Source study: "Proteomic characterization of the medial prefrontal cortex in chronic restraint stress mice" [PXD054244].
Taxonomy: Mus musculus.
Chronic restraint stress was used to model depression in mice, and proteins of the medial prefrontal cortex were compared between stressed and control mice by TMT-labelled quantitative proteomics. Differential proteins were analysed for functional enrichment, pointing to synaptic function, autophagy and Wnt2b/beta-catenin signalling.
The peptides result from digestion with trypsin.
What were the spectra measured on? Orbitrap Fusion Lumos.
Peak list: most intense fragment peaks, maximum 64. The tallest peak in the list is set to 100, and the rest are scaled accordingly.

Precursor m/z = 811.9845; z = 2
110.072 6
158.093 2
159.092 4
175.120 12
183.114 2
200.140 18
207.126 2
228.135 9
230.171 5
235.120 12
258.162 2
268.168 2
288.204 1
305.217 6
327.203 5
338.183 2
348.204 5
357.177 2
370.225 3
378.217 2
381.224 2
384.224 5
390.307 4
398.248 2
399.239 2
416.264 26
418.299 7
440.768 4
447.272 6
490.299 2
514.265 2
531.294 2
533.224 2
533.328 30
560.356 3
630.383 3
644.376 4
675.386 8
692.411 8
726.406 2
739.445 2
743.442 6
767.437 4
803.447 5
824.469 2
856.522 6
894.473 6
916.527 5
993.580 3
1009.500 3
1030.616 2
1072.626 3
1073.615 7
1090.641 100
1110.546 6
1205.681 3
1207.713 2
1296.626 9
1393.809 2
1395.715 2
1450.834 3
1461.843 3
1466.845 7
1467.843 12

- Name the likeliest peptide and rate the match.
  (+304.21)-LDPHLVLDQLR
Match probability: 99%
Alternative assignments: -

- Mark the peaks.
  110.072 = H immonium, 158.093 = y1-17, 175.120 = y1, 207.126 = int. PH-28, 235.120 = int. PH, 288.204 = y2, 305.217 = intact tag, 348.204 = int. PHL, 357.177 = int. LDQ, 390.307 = a1, 399.239 = y3-17, 416.264 = y3, 418.299 = b1, 440.768 = b5^2, 447.272 = int. PHLV, 490.299 = b6^2, 514.265 = y4-17, 531.294 = y4, 533.328 = b2, 560.356 = int. PHLVL, 630.383 = b3, 644.376 = y5, 675.386 = int. PHLVLD, 726.406 = y6-17, 739.445 = a4, 743.442 = y6, 767.437 = b4, 856.522 = y7, 993.580 = y8, 1072.626 = y9-18, 1073.615 = y9-17, 1090.641 = y9, 1205.681 = y10, 1207.713 = b8

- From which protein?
  Myosin-10 (Myh10, Q61879), residues 690 to 700 (other genes whose proteins hold it: 1).